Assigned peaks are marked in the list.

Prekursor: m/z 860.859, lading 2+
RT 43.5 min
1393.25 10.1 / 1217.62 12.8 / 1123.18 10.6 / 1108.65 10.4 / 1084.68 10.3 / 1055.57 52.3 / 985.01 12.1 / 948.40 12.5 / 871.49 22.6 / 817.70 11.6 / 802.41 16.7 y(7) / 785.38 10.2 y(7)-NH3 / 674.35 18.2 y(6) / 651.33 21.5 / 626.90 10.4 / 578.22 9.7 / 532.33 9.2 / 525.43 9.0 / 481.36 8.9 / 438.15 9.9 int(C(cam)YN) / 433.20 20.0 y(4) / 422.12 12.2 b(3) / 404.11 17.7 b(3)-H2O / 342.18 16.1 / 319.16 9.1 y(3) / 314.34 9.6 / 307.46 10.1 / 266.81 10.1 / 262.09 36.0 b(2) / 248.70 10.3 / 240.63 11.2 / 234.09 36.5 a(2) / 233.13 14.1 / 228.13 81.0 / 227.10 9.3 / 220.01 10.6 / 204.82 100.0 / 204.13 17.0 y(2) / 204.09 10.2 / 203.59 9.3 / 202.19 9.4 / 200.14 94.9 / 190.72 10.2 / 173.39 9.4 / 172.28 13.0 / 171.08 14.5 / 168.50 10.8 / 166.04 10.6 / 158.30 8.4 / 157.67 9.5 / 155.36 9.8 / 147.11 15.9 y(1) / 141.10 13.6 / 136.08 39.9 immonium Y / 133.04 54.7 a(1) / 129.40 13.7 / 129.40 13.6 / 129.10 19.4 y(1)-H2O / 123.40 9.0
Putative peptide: C(cam)TC(cam)YNGYQLQNDGK
Confidence in the match: 0.99
PTMs: carbamidomethylation on C1 and carbamidomethylation on C3
Elemental formula: C70H105N21O26S2
Cleavages seen: 8 of 13
Observed mass: 1719.703 Da
Order not shown by the fragments: C1-T2, Y4-Y7, L9-Q10

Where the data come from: Proteins were subjected to digestion with trypsin. Acquisition was done on Q Exactive.